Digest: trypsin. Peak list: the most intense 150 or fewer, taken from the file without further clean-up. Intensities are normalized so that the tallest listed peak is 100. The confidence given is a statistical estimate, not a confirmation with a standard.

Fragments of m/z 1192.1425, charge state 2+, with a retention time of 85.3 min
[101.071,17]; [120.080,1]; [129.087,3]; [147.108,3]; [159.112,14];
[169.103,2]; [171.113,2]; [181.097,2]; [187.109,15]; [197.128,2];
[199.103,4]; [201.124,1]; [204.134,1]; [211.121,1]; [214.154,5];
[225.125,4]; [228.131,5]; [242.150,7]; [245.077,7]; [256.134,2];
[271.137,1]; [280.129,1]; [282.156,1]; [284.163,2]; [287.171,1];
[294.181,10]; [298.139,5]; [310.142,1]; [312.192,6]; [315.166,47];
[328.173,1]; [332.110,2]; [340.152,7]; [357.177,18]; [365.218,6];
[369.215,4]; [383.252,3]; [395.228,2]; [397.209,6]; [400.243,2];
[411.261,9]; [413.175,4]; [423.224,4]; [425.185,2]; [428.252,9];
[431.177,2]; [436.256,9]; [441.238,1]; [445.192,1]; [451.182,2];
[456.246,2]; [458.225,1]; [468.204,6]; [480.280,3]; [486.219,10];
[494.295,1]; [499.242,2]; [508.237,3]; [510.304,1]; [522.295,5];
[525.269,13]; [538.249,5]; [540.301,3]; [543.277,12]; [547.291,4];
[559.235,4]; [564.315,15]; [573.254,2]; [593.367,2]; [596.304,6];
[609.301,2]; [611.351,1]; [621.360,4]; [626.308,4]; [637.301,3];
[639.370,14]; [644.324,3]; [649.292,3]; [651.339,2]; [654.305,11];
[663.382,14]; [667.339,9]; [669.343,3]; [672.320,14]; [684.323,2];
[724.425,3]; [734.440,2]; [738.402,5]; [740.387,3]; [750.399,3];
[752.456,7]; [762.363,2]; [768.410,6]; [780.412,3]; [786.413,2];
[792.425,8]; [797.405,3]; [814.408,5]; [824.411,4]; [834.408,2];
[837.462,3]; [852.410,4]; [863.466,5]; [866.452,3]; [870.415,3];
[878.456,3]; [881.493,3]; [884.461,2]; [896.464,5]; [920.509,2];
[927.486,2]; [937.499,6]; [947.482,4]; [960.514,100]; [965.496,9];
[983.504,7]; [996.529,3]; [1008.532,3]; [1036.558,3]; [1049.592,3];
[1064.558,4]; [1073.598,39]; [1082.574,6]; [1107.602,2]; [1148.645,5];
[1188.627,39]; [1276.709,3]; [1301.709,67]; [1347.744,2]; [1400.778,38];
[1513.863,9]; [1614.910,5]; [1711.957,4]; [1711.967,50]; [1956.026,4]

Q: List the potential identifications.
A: SVQLDEPTLVLDLPAEVQAAFK (prob. 99%)

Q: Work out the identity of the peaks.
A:
  101.071 immonium Q
  120.080 immonium F
  159.112 a2
  187.109 b2
  214.154 internal QL-CO
  242.150 internal QL
  245.077 internal DE
  287.171 a3
  294.181 y2
  298.139 b3-NH3
  312.192 internal PTL
  315.166 b3
  357.177 internal QLD
  365.218 y3
  397.209 internal DLPA
  411.261 internal PTLV
  428.252 b4
  436.256 y4
  456.246 internal VQLD
  486.219 internal QLDE
  525.269 b5-H2O
  543.277 b5
  547.291 y5-NH3
  564.315 y5
  596.304 internal PAEVQA
  639.370 internal PTLVLD
  644.324 a6
  654.305 b6-H2O
  663.382 y6
  672.320 b6
  792.425 y7
  852.410 b8-H2O
  863.466 y8
  870.415 b8
  960.514 y9
  965.496 b9-H2O
  983.504 b9
  1064.558 b10-H2O
  1073.598 y10
  1082.574 b10
  1188.627 y11
  1301.709 y12
  1400.778 y13
  1513.863 y14
  1614.910 y15
  1711.967 y16
  1956.026 y18

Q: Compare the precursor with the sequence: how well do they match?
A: By calculation the m/z is 1192.1414, which means an error of +0.9 ppm.

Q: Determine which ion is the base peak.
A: The peak at m/z 960.514 comes from y9, that is, the last 9 residues (PAEVQAAFK), charge 1+.

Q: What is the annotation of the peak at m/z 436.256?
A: The peak at m/z 436.256 is the ion y4, which here means the last 4 residues (AAFK), charge 1+.